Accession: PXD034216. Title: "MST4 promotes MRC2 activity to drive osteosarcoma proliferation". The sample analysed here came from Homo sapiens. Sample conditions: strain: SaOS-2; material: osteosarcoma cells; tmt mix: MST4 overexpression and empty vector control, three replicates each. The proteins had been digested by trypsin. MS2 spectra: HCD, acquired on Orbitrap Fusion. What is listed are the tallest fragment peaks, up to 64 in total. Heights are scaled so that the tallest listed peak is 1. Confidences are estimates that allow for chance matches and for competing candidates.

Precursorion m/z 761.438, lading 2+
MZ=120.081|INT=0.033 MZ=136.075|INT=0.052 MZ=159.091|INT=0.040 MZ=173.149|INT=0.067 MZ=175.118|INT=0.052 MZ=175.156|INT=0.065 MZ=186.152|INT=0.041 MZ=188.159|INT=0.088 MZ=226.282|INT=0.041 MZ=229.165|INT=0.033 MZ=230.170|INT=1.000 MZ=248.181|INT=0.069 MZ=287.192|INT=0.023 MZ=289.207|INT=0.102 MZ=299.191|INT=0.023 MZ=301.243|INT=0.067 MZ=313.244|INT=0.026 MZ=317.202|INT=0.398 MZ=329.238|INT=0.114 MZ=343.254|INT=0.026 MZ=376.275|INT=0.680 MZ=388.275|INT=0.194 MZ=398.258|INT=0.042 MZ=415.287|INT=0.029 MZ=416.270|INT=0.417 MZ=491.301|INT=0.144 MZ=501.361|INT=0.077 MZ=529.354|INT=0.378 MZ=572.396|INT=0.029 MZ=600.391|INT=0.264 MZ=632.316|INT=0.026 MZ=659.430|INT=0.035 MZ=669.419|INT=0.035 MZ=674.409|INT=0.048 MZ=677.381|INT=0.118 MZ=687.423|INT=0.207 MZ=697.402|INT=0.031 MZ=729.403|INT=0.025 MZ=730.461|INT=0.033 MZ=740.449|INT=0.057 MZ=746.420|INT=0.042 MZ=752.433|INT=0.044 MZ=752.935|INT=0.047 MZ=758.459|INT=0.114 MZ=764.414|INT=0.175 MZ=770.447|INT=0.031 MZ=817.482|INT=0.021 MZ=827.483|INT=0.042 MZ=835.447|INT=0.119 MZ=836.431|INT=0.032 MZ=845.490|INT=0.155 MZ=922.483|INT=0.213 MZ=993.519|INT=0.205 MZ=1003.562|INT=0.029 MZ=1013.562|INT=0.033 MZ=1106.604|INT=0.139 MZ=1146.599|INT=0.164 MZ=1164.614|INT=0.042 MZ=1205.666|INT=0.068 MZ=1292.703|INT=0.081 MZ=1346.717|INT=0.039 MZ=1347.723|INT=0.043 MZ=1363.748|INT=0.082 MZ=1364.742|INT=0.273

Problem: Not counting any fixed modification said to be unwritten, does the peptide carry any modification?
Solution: Reportable modification: yes; a TMT 6/10/11-plex tag on the N-terminus and a TMT 6/10/11-plex tag on K10.

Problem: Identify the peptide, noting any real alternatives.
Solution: (tmt)-SVLASASWDK(tmt) (very high, 99%)

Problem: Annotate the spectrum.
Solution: 230.170 (whole tag) | 376.275 (y1) | 416.270 (b2) | 317.202 (b1) | 529.354 (b3) | 600.391 (b4) | 922.483 (y6) | 687.423 (b5) | 993.519 (y7) | 388.275 (a2) | 764.414 (y4) | 1146.599 (b9) | 845.490 (b7) | 491.301 (y2) | 1106.604 (y8) | 835.447 (y5) | 677.381 (y3) | 758.459 (b6) | 289.207 (a1) | 501.361 (a3) | 1205.666 (y9) | 740.449 (b6-H2O) | 752.935 (parent-H2O++ isotope) | 752.433 (parent-H2O++) | 827.483 (b7-H2O) | 398.258 (b2-H2O) | 159.091 (Imm-W) | 659.430 (a5) | 730.461 (a6) | 1013.562 (b8-H2O) | 572.396 (a4)

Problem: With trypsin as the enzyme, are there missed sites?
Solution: No.

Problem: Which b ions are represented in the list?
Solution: b1, b2, b3, b4, b5, b6, b7 and b9.